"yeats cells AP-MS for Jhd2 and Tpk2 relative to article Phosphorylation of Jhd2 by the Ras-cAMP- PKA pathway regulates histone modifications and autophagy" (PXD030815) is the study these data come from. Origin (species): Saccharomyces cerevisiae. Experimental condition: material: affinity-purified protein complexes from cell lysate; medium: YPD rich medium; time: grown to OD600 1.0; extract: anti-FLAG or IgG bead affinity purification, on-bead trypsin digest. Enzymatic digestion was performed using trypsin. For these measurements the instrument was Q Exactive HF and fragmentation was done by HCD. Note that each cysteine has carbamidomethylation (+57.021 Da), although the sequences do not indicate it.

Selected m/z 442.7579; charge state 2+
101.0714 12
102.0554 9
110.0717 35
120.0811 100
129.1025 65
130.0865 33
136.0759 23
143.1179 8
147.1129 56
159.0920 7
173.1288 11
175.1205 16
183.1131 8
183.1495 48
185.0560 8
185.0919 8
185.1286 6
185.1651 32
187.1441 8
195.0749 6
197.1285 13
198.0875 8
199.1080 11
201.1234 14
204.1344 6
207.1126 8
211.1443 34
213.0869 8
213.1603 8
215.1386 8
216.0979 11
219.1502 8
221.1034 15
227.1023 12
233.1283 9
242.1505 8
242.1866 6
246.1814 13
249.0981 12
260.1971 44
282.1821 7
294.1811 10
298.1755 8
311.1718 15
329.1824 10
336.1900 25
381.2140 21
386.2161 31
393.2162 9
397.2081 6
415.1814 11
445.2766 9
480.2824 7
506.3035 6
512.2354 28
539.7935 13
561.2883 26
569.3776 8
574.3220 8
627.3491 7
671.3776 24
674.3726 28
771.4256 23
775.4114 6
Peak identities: 129.1025: y1-H2O, 130.0865: y1-NH3, 147.1129: y1, 183.1495: a2, 211.1443: b2, 242.1866: y2-H2O, 260.1971: y2, 282.1821: internal PLA, 386.2161: y7++, 397.2081: internal PLAD, 415.1814: internal LADD, 512.2354: internal PLADD, 561.2883: y5, 674.3726: y6, 771.4256: y7
Top hit: LPLADDIK
Probability correct: 0.99
Mods: none | Formula: C40H69N9O13 | Theoretical neutral mass: 883.5015 Da | Mass error: -0.3 ppm | Cleavages seen: 5 of 7 | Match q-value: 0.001 | Observed mass: 883.501 Da